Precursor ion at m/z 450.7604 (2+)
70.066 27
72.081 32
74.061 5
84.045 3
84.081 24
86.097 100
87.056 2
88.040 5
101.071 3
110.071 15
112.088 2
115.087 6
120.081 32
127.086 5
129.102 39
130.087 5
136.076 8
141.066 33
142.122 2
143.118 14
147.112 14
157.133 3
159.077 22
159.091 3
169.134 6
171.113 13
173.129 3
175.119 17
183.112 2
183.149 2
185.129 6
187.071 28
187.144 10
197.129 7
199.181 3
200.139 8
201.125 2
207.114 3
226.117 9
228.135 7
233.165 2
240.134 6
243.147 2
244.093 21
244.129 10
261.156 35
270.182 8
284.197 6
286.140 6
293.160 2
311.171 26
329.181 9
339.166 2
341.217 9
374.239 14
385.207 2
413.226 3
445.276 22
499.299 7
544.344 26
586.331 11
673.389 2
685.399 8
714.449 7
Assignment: ADGLVALNK (near certain)
Modified residues: none
Monoisotopic mass: 899.5076 Da
Mass error: -1.5 ppm
Matched intensity: 63%
Backbone bonds with an ion: 7 of 8
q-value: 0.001
From protein: Eukaryotic translation initiation factor 2 subunit 1 (DPMN_091790, A0A9D4R116)
Organism: Dreissena polymorpha
Measured neutral mass: 899.506 Da
Annotation: 72.081 [Imm-V], 84.081 [Imm-K-NH3], 86.097 [Imm-L/I], 87.056 [Imm-N], 88.040 [Imm-D], 129.102 [y1-H2O], 130.087 [y1-NH3], 143.118 [internal GL-CO], 147.112 [y1], 157.133 [internal AL-CO], 159.077 [a2], 171.113 [internal GL], 185.129 [internal AL], 187.071 [b2], 200.139 [internal LN-CO], 228.135 [internal LN], 243.147 [y2-H2O], 244.093 [b3], 244.129 [y2-NH3], 261.156 [y2], 270.182 [internal GLV], 284.197 [internal LVA], 286.140 [internal DGL], 339.166 [b4-H2O], 341.217 [internal GLVA], 374.239 [y3], 385.207 [internal DGLV], 445.276 [y4], 544.344 [y5], 714.449 [y7]

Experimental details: Origin (species): Dreissena polymorpha. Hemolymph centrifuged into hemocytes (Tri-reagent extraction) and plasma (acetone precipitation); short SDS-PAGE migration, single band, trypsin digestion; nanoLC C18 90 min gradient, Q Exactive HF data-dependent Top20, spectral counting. Digested with trypsin. The peptides were measured on Q Exactive HF.